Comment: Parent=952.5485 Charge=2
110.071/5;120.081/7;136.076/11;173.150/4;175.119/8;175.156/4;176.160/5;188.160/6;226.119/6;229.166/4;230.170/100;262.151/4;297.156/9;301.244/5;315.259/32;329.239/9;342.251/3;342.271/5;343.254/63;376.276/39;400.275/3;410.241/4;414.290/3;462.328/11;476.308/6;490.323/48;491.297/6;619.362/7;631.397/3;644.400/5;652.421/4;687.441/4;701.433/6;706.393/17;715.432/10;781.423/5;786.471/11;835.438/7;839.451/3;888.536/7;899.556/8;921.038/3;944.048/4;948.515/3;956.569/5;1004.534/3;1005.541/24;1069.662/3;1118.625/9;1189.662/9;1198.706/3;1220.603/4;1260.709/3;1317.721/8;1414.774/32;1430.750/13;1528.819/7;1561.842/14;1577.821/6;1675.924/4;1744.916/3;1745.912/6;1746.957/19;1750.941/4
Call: [TMT6plex]-IFPGAAIGLESQDK[TMT6plex]
How sure: 0.99
Modifications: a TMT 6/10/11-plex tag on the N-terminus and a TMT 6/10/11-plex tag on K14 | Calculated monoisotopic mass: 1903.0821 Da | Matched intensity: 75% | Bond coverage: 13 of 13 | Measured neutral mass: 1903.082 Da
Annotation:
- y1, 376.276
- y2, 491.297
- y3, 619.362
- y4, 706.393
- y5, 835.438
- y6, 948.515
- y7, 1005.541
- y8, 1118.625
- y9, 1189.662
- y10, 1260.709
- y11, 1317.721
- y12, 1414.774
- y13, 1561.842
- y13^2+, 781.423
- b1, 343.254
- b2, 490.323
- b4, 644.400
- b5, 715.432
- b6, 786.471
- b7, 899.556
- b8, 956.569
- b9, 1069.662
- b10, 1198.706
- b13, 1528.819
- a1, 315.259
- a2, 462.328
- a5, 687.441
- int(PGA), 226.119
- int(PGAA), 297.156
- int(PGAAI), 410.241
- imm(F), 120.081
- tag ion, 230.170
Another precursor seems to contribute: [TMT6plex]-VFPLSESTDATLLQR/2 at m/z 953.52, with y1 175.119, b2 476.308, y6 701.433, y9 1004.534, y11 1220.603, y13 1430.750, y14 1577.821

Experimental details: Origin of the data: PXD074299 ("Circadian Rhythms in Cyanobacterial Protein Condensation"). Species of origin: Synechococcus elongatus PCC 7942 = FACHB-805. Enzyme: trypsin. Spectra were acquired by HCD fragmentation; the instrument was Orbitrap Fusion Lumos.